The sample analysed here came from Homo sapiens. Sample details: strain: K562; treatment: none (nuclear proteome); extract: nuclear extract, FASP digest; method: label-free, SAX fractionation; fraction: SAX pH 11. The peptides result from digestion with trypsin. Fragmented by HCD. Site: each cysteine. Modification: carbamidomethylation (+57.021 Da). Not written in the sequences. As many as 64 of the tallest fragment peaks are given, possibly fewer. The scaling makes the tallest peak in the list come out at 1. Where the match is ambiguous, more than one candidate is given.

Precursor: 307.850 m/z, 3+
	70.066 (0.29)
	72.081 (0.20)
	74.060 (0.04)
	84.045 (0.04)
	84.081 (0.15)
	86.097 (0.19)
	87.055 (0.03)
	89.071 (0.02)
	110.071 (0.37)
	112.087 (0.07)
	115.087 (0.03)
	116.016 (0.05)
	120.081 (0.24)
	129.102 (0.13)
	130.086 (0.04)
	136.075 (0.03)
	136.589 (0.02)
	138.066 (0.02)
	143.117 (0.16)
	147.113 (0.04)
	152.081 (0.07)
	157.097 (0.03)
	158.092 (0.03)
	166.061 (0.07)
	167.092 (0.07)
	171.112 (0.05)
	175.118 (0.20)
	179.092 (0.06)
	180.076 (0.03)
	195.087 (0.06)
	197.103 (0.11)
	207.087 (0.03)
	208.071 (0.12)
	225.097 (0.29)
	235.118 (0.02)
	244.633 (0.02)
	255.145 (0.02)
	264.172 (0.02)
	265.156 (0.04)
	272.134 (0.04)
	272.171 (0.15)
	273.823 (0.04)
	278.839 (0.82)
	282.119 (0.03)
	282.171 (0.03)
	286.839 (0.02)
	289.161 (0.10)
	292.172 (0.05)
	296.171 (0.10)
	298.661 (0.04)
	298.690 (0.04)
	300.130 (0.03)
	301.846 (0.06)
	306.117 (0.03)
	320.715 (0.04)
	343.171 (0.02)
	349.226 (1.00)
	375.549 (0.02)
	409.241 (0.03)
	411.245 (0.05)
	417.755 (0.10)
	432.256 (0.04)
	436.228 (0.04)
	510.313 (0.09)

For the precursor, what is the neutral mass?
M = (m/z − 1.00728) × 3 = 920.528 Da.

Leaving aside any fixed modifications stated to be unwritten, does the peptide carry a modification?
No, nothing to report.

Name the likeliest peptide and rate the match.
SHGLVRPR, probability 99%

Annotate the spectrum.
y6^2 349.226, y7^3 278.839, imm. H 110.071, b2 225.097, imm. P 70.066, imm. V 72.081, y1 175.118, imm. L/I 86.097, int GL-28 143.117, y2 272.171, a2 197.103, y7^2 417.755, y4-17 510.313, int HG-28 167.092, imm. R-17 112.087, int HG 195.087, prec-18^3 301.846, int GL 171.112, y3-17 411.245, y5^2 320.715, b2-18 207.087, y1-17 158.092, b3 282.119, y7-17^2 409.241, y4^2 264.172, y2-17 255.145, y2^2 136.589